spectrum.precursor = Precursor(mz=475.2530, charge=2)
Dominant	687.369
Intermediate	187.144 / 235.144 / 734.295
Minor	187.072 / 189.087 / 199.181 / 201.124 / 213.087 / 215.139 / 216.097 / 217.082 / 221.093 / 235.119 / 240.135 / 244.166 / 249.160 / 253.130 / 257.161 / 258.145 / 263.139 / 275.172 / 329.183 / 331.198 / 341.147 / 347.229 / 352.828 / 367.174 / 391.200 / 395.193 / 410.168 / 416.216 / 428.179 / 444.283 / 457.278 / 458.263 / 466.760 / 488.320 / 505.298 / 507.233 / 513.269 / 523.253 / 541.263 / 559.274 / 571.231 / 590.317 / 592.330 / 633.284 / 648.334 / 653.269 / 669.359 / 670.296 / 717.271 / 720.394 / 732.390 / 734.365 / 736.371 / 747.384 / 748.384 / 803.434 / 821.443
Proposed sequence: YVPDQSLK, 90%
PTMs: none | Theoretical neutral mass: 948.4916 Da | Bonds covered: 3 of 7 | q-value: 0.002 | Protein match: GTPase-activating protein BEM2/IPL2 (BEM2, P39960) | Protein's organism: Saccharomyces cerevisiae | Neutral mass: 948.491 Da | Order not shown by the fragments: Y1-V2, D4-Q5, S6-K8
Fragment matches: SL internal = 201.124, PD internal = 213.087, QS internal = 216.097, a2 = 235.144, b2 = 263.139, QSL internal = 329.183, PDQ internal = 341.147, y3 = 347.229, PDQS internal = 428.179, y4-H2O = 457.278, y4-NH3 = 458.263, PDQSL internal = 541.263, y5 = 590.317, y6-H2O = 669.359, y6 = 687.369

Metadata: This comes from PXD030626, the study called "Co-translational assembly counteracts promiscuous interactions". Sample species: Saccharomyces cerevisiae. The digesting enzyme was trypsin. Measurements were performed with Orbitrap Fusion Lumos as the instrument. Fragments with a clear isotope pattern were recalculated as singly charged ions.